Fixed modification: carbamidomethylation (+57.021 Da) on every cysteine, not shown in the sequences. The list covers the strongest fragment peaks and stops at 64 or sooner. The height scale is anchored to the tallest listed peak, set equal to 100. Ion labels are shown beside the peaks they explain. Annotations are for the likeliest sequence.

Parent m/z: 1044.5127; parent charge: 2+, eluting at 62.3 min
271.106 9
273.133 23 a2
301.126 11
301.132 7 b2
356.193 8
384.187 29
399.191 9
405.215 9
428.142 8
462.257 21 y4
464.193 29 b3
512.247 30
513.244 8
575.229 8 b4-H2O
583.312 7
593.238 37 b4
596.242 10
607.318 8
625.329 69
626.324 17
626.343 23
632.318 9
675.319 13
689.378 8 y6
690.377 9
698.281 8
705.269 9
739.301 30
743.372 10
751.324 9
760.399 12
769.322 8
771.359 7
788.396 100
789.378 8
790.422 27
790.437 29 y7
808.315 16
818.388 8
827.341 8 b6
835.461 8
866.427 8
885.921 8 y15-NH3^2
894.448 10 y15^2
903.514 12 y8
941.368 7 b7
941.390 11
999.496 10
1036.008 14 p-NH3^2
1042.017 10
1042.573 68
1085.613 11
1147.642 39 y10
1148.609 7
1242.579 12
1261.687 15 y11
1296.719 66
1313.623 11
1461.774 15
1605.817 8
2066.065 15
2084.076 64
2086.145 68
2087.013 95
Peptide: NWYQ[Deamidated]FSNPFLTNLDLSK
ID confidence: 99%
Error: +5.2 ppm
Protein match: T9SS C-terminal target domain-containing protein (D1632_04700, A0A3M7LCL1)
Taxon: Chryseobacterium nematophagum
Measured neutral mass: 2087.011 Da

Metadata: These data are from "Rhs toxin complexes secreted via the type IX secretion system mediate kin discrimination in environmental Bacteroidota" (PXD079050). Organism: Chryseobacterium nematophagum. The sample: material: culture supernatant (secreted proteins); genotype: wild type; time: overnight culture; extract: TCA precipitation. The peptides come from proteins digested with trypsin. The spectra were recorded on timsTOF HT.